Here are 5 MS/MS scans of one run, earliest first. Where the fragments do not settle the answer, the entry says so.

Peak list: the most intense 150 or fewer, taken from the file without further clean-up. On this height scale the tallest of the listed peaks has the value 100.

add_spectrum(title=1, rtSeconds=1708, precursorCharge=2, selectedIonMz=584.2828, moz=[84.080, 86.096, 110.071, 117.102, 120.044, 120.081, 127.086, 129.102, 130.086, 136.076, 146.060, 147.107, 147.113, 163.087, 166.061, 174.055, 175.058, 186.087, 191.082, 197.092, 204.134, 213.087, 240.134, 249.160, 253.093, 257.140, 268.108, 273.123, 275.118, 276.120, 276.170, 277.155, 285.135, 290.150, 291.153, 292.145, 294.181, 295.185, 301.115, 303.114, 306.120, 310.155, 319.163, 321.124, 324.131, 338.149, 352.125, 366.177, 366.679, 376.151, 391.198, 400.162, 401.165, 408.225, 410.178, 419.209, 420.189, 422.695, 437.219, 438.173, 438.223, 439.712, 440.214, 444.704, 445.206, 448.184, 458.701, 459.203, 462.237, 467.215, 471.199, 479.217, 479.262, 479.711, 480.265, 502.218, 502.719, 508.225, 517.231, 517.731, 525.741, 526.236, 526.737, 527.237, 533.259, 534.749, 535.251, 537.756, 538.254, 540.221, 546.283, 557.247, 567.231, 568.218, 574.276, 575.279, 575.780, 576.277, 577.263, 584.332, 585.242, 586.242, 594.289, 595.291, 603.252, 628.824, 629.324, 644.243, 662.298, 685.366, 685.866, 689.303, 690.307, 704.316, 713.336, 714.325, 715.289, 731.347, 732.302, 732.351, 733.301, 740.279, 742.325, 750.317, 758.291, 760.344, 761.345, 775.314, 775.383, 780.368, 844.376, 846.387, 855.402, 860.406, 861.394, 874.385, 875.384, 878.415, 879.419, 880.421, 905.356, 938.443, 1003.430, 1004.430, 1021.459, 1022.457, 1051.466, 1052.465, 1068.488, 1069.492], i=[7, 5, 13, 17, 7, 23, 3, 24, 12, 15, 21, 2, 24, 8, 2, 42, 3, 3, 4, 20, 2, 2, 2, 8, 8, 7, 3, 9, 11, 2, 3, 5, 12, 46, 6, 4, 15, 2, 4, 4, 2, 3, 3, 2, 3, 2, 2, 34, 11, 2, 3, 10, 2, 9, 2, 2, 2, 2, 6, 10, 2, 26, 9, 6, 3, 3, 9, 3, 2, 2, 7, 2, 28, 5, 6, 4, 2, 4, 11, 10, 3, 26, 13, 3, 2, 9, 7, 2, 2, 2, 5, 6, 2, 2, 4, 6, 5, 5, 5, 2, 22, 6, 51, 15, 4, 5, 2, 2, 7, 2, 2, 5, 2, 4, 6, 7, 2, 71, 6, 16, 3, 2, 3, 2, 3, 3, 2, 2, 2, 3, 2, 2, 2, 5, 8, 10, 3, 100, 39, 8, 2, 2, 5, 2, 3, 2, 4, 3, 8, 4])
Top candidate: VW[+3.9949]FHDANFK
Estimated confidence: fairly high, 90%
Close rivals: none close
Modifications: oxidation to kynurenine on W2
Peak identities:
y1	147.113
y2	294.181
y3	408.225
y4	479.262
y4++	240.134
y5	594.289
y6	731.347
y6++	366.177
y7	878.415
y7++	439.712
y8	1068.488
y8++	534.749
b2	290.150
b3	437.219
b4	574.276
b5	689.303
b6	760.344
b7	874.385
b8	1021.459
y1-H2O	129.102
y1-NH3	130.086
y2-H2O	276.170
y2-NH3	277.155
y3-NH3	391.198
y4-NH3	462.237
y5-NH3	577.263
y6-H2O	713.336
y6-NH3	714.325
y7-H2O	860.406
y7-NH3	861.394
y8-NH3	1051.466
y8-H2O++	525.741
y8-NH3++	526.236
b3-H2O	419.209
b6-H2O	742.325
a4	546.283
a6	732.351
a7	846.387
prec-H2O++	575.279
internal AN	186.087
internal HD	253.093
internal FH-CO	257.140
internal FH	285.135
internal DAN	301.115
internal W[+3.9949]F-CO	310.155
internal HDA	324.131
internal W[+3.9949]F	338.149
internal FHD	400.162
internal HDAN	438.173
internal DANF	448.184
internal FHDA	471.199
Imm-K-NH3	84.080
Imm-H	110.071
Imm-F	120.081
b2 iso1	291.153
y2 iso1	295.185
y6++ iso1	366.679
internal FHD iso1	401.165
b3 iso1	438.223
y7++ iso1	440.214
y4 iso1	480.265
y8-NH3++ iso1	526.737
y8-NH3++ iso2	527.237
y8++ iso1	535.251
prec-H2O++ iso1	575.780
prec-H2O++ iso2	576.277
y5 iso1	595.291
b5 iso1	690.307
b6 iso1	761.345
b7 iso1	875.384
y7 iso1	879.419
y7 iso2	880.421
b8 iso1	1022.457
y8-NH3 iso1	1052.465
y8 iso1	1069.492

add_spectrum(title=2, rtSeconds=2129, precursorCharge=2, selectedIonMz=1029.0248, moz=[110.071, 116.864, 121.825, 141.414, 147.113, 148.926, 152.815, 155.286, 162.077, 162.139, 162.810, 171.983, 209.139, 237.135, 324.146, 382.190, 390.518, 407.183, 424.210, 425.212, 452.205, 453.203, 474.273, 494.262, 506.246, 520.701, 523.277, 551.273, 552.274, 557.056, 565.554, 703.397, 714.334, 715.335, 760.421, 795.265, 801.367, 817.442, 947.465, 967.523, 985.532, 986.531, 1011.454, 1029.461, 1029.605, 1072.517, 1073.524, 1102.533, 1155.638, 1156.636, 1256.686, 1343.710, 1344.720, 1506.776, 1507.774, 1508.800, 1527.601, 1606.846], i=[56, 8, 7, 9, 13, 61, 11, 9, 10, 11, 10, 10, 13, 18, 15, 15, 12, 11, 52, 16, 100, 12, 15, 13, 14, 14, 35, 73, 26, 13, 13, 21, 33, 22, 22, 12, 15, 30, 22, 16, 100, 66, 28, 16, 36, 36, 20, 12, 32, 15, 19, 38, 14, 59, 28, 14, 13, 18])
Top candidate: AGWHVYSTGLPAGGPTSASIK
Estimated confidence: high, 99%
Close rivals: none close
Modifications: none
Peak identities:
y1	147.113
y7	703.397
y8	760.421
y9	817.442
y11	985.532
y13	1155.638
y14	1256.686
y15	1343.710
y16	1506.776
b4	452.205
b5	551.273
b6	714.334
b7	801.367
b10	1072.517
y11-H2O	967.523
a4	424.210
a5	523.277
internal HV-CO	209.139
internal HV	237.135
internal WH	324.146
Imm-H	110.071
a4 iso1	425.212
b4 iso1	453.203
b5 iso1	552.274
b6 iso1	715.335
y11 iso1	986.531
b10 iso1	1073.524
y13 iso1	1156.636
y15 iso1	1344.720
y16 iso1	1507.774

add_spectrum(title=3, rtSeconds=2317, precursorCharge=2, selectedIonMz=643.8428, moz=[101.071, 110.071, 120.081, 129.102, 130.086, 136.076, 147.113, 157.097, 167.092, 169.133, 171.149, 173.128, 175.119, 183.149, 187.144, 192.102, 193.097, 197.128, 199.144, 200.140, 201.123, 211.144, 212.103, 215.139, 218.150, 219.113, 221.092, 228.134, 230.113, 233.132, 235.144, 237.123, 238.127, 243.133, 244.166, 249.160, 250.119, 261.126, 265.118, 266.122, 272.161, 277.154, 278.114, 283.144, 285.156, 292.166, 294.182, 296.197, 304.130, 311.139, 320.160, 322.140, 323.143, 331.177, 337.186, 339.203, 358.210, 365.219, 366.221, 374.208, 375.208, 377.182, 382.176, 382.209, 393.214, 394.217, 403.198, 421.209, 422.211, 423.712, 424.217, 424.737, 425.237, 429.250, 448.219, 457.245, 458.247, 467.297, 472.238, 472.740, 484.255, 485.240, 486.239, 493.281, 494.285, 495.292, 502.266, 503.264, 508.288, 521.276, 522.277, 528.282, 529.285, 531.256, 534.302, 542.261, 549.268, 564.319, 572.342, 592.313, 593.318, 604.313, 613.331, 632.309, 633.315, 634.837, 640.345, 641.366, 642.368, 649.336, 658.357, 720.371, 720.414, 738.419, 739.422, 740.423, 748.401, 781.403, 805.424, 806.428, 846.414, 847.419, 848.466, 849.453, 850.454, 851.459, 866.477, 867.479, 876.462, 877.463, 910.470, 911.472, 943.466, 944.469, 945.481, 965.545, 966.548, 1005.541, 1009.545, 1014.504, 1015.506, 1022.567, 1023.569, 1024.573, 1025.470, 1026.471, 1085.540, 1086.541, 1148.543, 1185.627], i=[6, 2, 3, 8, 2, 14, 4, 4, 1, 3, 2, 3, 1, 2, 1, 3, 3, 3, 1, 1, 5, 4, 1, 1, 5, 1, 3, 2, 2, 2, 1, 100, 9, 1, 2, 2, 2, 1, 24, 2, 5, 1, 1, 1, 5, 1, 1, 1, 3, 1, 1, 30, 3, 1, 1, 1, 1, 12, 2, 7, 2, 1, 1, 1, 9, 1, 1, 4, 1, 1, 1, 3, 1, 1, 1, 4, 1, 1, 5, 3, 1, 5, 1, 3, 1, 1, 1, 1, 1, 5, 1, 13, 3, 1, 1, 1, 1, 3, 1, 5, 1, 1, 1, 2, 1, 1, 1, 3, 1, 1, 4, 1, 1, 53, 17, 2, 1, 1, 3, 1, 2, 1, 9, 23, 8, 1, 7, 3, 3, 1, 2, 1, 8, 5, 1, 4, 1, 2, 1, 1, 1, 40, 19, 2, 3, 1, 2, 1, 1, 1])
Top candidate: TYGVQPLYFAK
Estimated confidence: high, 99%
Close rivals: none close
Modifications: none
Peak identities:
y1	147.113
y2	218.150
y3	365.219
y4	528.282
y5	641.366
y6	738.419
y7	866.477
y8	965.545
y9	1022.567
y10	1185.627
b2	265.118
b3	322.140
b4	421.209
b5	549.268
y1-H2O	129.102
y1-NH3	130.086
y2-H2O	200.140
y2-NH3	201.123
y7-NH3	849.453
y9-NH3	1005.541
b3-H2O	304.130
b4-H2O	403.198
b5-H2O	531.256
a2	237.123
a4	393.214
a5	521.276
prec-H2O++	634.837
internal GV	157.097
internal PL-CO	183.149
internal YG-CO	193.097
internal PL	211.144
internal FA	219.113
internal YG	221.092
internal VQ	228.134
internal LY-CO	249.160
internal LY	277.154
internal YF-CO	283.144
internal GVQ	285.156
internal YF	311.139
internal YGV	320.160
internal QPL	339.203
internal PLY	374.208
internal YFA	382.176
internal GVQP	382.209
internal YGVQ	448.219
internal QPLY	502.266
internal PLYFA	592.313
Imm-Q	101.071
Imm-F	120.081
Imm-Y	136.076
a2 iso1	238.127
b2 iso1	266.122
b3 iso1	323.143
y3 iso1	366.221
internal PLY iso1	375.208
a4 iso1	394.217
b4 iso1	422.211
a5 iso1	522.277
y4 iso1	529.285
internal PLYFA iso1	593.318
y5 iso1	642.368
y6 iso1	739.422
y6 iso2	740.423
y7-NH3 iso1	850.454
y7-NH3 iso2	851.459
y7 iso1	867.479
y8 iso1	966.548
y9 iso1	1023.569
y9 iso2	1024.573

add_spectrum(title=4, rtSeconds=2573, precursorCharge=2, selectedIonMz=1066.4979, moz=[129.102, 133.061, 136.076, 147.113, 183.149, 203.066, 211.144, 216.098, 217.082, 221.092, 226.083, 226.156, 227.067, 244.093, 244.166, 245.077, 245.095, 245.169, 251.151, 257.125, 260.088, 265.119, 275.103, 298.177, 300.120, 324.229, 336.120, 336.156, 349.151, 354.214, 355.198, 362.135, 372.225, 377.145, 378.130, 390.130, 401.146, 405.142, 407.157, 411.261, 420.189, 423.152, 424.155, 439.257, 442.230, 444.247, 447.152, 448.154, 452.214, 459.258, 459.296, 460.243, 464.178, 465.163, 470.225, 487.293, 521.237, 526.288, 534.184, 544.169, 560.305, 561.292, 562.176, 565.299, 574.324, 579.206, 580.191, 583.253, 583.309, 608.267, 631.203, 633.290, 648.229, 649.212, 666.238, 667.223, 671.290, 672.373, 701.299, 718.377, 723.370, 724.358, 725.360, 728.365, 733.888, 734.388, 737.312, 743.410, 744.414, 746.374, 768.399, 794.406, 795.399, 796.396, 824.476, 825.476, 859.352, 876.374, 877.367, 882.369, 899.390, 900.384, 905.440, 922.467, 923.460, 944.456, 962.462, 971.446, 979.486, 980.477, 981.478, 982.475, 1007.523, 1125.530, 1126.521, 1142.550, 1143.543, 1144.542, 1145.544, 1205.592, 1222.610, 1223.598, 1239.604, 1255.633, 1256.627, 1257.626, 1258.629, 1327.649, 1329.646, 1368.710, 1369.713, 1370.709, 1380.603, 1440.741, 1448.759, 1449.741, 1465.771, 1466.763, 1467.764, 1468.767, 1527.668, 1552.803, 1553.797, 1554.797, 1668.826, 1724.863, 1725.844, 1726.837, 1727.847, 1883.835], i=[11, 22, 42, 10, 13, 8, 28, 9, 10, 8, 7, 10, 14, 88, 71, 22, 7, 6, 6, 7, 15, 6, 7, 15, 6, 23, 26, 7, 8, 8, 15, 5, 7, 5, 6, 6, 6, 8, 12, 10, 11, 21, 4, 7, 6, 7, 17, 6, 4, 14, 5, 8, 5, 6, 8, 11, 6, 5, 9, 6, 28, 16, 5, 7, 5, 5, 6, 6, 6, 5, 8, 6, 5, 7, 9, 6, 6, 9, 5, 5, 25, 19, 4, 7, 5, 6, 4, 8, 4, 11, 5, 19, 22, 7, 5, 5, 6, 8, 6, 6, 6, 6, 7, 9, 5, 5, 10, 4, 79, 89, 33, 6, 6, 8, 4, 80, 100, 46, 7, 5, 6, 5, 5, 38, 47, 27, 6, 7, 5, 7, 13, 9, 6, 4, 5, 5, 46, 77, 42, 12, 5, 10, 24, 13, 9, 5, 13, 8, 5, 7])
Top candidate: no confident match

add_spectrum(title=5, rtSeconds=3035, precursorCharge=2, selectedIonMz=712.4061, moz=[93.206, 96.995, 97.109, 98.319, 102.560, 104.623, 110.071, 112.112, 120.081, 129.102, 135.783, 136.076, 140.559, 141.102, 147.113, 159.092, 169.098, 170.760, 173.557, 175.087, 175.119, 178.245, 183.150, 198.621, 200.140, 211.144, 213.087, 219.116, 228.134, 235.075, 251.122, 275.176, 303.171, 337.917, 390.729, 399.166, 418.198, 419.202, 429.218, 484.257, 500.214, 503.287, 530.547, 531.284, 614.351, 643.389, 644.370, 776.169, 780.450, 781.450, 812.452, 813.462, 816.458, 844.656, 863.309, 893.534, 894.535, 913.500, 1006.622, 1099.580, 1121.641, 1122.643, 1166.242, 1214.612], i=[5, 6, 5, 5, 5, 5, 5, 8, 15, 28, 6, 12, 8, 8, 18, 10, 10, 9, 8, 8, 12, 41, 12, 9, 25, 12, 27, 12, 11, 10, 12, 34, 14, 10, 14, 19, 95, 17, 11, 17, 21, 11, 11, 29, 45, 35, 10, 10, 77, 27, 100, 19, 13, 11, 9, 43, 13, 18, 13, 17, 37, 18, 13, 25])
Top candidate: [+26.0157]-IYDILHANGIIR
Estimated confidence: medium, 80%
Close rivals: none close
Peak identities:
y1	175.119
y6	643.389
y7	780.450
y7++	390.729
y8	893.534
y9	1006.622
y10	1121.641
b2	303.171
b3	418.198
b4	531.284
b5	644.370
a1	112.112
a2	275.176
a4	503.287
Imm-H	110.071
Imm-Y	136.076
b3 iso1	419.202
y7 iso1	781.450
y8 iso1	894.535
y10 iso1	1122.643

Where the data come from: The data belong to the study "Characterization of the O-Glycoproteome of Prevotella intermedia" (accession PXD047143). Taxonomy: Prevotella intermedia ATCC 25611 = DSM 20706. The enzyme used for digestion was trypsin. MS instrument: Orbitrap Fusion Lumos.